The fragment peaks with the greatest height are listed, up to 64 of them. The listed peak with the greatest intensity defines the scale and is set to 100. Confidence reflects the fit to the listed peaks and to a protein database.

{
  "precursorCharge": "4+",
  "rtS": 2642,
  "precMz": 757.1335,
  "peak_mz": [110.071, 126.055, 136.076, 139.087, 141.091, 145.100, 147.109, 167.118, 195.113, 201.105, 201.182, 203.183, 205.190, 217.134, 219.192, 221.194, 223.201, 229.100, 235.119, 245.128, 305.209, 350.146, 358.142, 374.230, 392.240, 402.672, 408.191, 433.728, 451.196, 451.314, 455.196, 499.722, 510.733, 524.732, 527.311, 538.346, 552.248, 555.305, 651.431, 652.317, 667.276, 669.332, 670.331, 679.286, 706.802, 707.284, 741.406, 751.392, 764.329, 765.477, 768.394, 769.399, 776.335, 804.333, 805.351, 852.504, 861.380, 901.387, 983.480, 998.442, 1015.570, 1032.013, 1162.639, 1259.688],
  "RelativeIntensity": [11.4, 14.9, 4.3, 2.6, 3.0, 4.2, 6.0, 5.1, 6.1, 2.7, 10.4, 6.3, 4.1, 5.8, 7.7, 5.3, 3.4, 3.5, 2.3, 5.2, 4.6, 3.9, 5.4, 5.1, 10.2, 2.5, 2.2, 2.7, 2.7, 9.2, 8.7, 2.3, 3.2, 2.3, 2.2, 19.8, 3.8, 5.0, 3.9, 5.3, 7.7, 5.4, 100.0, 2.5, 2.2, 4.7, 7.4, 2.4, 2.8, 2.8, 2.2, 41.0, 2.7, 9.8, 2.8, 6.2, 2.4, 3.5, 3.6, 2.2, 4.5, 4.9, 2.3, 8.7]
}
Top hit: [iTRAQ8plex]-SYDVPPPPMEPDHPFYSNISK[iTRAQ8plex]
How sure: 99%
Modified residues: an iTRAQ 8-plex tag on the N-terminus and an iTRAQ 8-plex tag on K21; Elemental formula: C125[13C]14H205N31[15N]2O40S; Precursor mass error: -3.4 ppm; Intensity explained: 72%; Bonds covered: 14 of 20; Protein: Phosphoglycerate mutase (PGAM1, A0A452FR97); Protein positions: 118-138; Taxon: Capra hircus; Precursor neutral mass: 3024.505 Da
Peak annotations: y1 at 451.314 | y2 at 538.346 | y3 at 651.431 | y4 at 765.477 | y5 at 852.504 | y6 at 1015.570 | y7 at 1162.639 | y8 at 1259.688 | y14^2+ at 983.480 | y15^2+ at 1032.013 | b1 at 392.240 | b2 at 555.305 | b3 at 670.331 | b4 at 769.399 | y4-H2O^2+ at 374.230 | b3-H2O at 652.317 | b4-H2O at 751.392 | a2 at 527.311 | a4 at 741.406 | PP-CO internal at 167.118 | PP internal at 195.113 | PM-CO internal at 201.105 | PF-CO internal at 217.134 | PM internal at 229.100 | HP internal at 235.119 | PF internal at 245.128 | PDH internal at 350.146 | PME internal at 358.142 | PFY internal at 408.191 | PPME internal at 455.196 | PPPME internal at 552.248 | PPMEPD internal at 667.276 | Imm-H at 110.071 | Imm-Y at 136.076 | tag ion at 305.209

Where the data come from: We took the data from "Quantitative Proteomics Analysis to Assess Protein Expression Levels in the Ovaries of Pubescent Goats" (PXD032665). Organism(s): Capra hircus. Conditions of this sample: strain: Anhui white goat; material: ovary; itraq mix: prepubertal and pubertal ovaries. The sample was digested using trypsin. Mass spectrometer: Q Exactive HF.